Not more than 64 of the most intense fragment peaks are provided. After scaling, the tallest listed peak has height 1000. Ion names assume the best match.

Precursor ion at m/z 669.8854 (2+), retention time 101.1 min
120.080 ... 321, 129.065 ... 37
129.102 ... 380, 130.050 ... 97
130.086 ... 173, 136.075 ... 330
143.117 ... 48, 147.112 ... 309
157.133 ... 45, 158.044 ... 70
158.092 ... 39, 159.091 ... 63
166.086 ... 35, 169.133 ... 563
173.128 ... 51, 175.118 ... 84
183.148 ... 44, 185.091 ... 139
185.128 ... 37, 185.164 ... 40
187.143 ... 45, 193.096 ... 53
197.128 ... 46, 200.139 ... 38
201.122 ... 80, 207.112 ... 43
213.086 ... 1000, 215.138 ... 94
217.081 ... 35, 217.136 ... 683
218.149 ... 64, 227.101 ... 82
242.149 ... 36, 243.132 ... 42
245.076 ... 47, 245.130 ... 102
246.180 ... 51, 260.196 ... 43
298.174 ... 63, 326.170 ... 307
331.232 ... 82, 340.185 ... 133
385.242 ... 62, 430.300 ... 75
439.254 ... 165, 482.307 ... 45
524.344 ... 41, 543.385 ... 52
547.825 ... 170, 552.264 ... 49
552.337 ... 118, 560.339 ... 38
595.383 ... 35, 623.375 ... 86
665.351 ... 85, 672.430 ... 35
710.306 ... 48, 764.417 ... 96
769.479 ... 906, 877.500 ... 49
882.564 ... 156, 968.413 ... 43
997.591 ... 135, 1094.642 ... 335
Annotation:
147.112 → y1+
218.149 → y2+
331.232 → y3+
430.300 → y4+
543.385 → y5+
672.430 → y6+
769.479 → y7+
385.242 → y7++
882.564 → y8+
997.591 → y9+
1094.642 → y10+
547.825 → y10++
245.130 → b2+
129.102 → y1-H2O+
130.086 → y1-NH3+
200.139 → y2-H2O+
201.122 → y2-NH3+
217.136 → a2+
326.170 → int PDI
340.185 → int IPE
439.254 → int PEIV
552.264 → int PDIPE
552.337 → int PEIVL
623.375 → int PEIVLA
665.351 → int PDIPEI
Ranked matches:
1. IMPDIPEIVLAK	99%
Molecular formula: C62H107N13O17S | Species: Mus musculus | Residues whose order the peaks leave open: I1-M2

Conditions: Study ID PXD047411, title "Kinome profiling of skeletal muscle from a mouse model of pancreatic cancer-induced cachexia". The sample was sourced from Mus musculus. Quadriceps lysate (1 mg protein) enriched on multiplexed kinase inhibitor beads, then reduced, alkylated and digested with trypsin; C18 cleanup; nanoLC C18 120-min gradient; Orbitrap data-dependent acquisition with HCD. Peptides were generated by digestion with trypsin. Instrument: Q Exactive HF (fragmentation by HCD).